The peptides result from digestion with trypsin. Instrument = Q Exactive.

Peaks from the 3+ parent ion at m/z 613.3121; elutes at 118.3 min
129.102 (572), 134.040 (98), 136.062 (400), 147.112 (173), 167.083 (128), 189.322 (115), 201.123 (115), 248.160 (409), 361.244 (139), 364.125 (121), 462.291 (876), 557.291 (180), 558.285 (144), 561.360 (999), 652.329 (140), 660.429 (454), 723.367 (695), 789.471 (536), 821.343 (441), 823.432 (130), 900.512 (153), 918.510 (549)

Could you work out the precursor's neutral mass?
That works out to 1836.914 Da: (m/z − 1.00728) × 3.

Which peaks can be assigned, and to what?
147.112 -> y1 +K, 248.160 -> y2 +T, 361.244 -> y3 +I, 462.291 -> y4 +T, 561.360 -> y5 +V, 660.429 -> y6 +V, 789.471 -> y7 +E, 918.510 -> y8 +E, 364.125 -> b3 +S(ph)PV, 821.343 -> b7, 129.102 -> y1-H2O, 167.083 -> b2-H3PO4, 652.329 -> b6-H3PO4, 723.367 -> b7-H3PO4, 201.123 -> int. VT

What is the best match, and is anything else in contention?
S(ph)PVKEEAVEEVVTITK
ID confidence: high

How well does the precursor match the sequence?
Computed m/z 613.3113, giving +1.2 ppm error.

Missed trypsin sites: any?
1 found, after K4.

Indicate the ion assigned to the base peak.
What appears at m/z 561.360 is y5, namely the last 5 residues (VTITK), charge 1+.

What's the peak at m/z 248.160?
The peak at m/z 248.160 comes from y2, that is, the last 2 residues (TK), charge 1+.